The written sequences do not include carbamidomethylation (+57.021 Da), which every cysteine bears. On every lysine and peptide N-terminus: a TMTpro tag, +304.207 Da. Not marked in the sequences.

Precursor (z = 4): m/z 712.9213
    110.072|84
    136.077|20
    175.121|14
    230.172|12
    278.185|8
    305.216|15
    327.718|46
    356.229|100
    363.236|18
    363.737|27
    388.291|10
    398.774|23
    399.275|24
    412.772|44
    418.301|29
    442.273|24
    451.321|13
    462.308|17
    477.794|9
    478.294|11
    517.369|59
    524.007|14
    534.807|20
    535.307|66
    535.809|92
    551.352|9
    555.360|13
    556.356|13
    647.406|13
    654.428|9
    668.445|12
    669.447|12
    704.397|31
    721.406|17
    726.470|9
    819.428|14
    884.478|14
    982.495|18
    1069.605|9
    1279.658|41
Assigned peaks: 175.121 [y1+] | 704.397 [y6+] | 819.428 [y7+] | 982.495 [y8+] | 1279.658 [y11+] | 1069.605 [y16++] | 418.301 [b1+] | 517.369 [b2+] | 654.428 [b3+] | 327.718 [b3++] | 356.229 [b4++] | 412.772 [b5++] | 462.308 [b6++] | 524.007 [b9+++] | 556.356 [b10+++] | 647.406 [internal VKD] | 110.072 [Imm-H] | 136.077 [Imm-Y] | 305.216 [intact tag]
Best hit: LVHGLVVKDPSIYDTLESVR
Reliability: firm
Mods: only the fixed ones
Theoretical neutral mass: 2847.6355 Da
Intensity explained: 57%
Cleavages seen: 12 of 19
Protein match: General receptor for phosphoinositides 1-associated scaffold protein (Tamalin, Q9JJA9)
Species: Mus musculus
Measured neutral mass: 2847.656 Da

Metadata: Organism: Mus musculus. Sample details: material: medial prefrontal cortex. Digestion of the proteins employed trypsin. MS/MS acquired on Orbitrap Fusion Lumos.